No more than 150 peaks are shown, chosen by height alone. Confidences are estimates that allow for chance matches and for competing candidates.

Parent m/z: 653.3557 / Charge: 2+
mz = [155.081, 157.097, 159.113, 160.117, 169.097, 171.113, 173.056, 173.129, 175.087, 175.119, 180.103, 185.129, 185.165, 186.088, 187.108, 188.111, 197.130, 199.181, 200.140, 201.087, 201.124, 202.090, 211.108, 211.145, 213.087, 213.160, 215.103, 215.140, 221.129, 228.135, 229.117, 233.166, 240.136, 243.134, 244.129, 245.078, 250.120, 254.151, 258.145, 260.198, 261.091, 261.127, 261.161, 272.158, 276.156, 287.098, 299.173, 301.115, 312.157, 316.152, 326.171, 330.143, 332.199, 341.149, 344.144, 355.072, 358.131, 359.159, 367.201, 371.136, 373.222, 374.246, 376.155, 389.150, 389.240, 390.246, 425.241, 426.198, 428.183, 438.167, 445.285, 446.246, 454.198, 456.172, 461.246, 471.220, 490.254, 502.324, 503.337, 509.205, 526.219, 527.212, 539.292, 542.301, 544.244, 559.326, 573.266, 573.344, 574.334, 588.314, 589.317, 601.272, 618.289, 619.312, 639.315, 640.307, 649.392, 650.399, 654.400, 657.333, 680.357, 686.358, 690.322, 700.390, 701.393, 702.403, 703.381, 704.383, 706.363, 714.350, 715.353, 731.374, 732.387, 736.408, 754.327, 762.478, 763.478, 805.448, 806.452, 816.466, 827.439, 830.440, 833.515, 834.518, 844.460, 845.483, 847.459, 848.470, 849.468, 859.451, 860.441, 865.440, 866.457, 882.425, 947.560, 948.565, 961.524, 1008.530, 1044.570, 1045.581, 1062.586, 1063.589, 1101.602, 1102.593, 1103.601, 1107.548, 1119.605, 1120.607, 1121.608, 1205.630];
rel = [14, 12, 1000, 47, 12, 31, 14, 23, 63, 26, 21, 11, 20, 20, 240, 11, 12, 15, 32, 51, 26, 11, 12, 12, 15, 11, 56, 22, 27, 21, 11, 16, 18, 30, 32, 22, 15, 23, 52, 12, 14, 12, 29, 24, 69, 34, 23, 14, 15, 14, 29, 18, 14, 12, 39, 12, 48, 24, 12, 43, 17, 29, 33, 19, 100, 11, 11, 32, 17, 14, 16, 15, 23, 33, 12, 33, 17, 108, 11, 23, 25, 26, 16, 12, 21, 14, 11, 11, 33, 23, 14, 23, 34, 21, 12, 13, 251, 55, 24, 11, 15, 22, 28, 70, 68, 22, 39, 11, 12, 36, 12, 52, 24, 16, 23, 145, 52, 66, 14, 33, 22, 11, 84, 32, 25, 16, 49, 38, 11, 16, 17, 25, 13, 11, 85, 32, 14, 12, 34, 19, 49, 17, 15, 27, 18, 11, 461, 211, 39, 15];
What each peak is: a2 (159.11) | y10 (1119.61) | y5 (649.39) | b2 (187.11) | y10 iso1 (1120.61) | y6 (762.48) | y4 (502.32) | y3 (389.24) | y8 (947.56) | y7 (833.52) | y2 (276.16) | y5 iso1 (650.40) | y6 iso1 (763.48) | y2-H2O (258.15) | y9 (1062.59) | a2 iso1 (160.12) | y10 iso2 (1121.61) | y9-H2O (1044.57) | GDN internal (287.10) | b5-NH3 (456.17) | y7 iso1 (834.52) | y8 iso1 (948.57) | b3 (244.13) | LE internal (243.13) | IF internal (261.16) | IFL internal (374.25) | b6-NH3 (527.21) | b4 (359.16) | NAI internal (299.17) | LE-CO internal (215.14) | NA internal (186.09) | y9-H2O iso1 (1045.58) | y9 iso1 (1063.59) | AIFL internal (445.29) | IF-CO internal (233.17) | y10-H2O (1101.60) | GD internal (173.06) | DNA internal (301.12) | AIF internal (332.20) | b7-H2O (639.32) | VG internal (157.10) | b2-H2O (169.10) | b4-H2O (341.15) | AI internal (185.13) | b2 iso1 (188.11) | y3 iso1 (390.25)
Possible identities:
1. SVGDNAIFLLEK (prob. 99%)
Elemental formula: C59H96N14O19 | Monoisotopic mass: 1304.6976 Da | Mass error: -0.6 ppm | Bond coverage: 9 of 11 | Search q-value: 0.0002 | Measured neutral mass: 1304.697 Da | Termini: one end was not made by the enzyme

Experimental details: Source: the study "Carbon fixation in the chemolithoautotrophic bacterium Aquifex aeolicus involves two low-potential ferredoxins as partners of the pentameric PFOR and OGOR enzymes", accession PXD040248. Organism(s): Aquifex aeolicus. The digestion used trypsin. Data were collected with HCD fragmentation on Q Exactive.